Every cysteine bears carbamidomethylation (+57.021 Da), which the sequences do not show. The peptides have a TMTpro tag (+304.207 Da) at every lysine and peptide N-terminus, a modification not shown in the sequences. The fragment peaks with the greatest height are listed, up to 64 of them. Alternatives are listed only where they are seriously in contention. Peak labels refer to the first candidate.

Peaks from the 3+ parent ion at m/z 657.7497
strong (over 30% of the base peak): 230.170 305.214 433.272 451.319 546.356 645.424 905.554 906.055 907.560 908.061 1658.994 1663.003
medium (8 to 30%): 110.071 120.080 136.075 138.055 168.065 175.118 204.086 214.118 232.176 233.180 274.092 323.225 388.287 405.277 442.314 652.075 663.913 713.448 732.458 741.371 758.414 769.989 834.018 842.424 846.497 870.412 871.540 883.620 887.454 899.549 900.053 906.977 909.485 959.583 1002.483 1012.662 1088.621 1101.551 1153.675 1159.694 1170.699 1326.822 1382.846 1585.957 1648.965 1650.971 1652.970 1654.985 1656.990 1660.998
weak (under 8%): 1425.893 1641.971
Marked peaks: b1 433.27, y1 451.32, tag ion 305.21, b2 546.36, b3 645.42, b5 846.50, y6 1326.82, y8(2+) 769.99, y6(2+) 663.91, b7 1088.62, b6 959.58, a1 405.28, y3 1012.66, b4 732.46, prec-NH3(3+) 652.08, y7(2+) 713.45, y2 883.62, y2(2+) 442.31, y7 1425.89
Peptide call: QLVSNLEKK (confident)
Monoisotopic mass: 1970.2346 Da
Precursor error: -3.7 ppm
Source protein: Myosin-11 (MYH11, P35749)
Taxon: Homo sapiens
Observed mass: 1970.227 Da
Order not shown by the fragments: none

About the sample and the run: Sample origin: Homo sapiens. The peptides come from proteins digested with trypsin. Mass spectrometer: Orbitrap Exploris 480. Fragmentation method: HCD.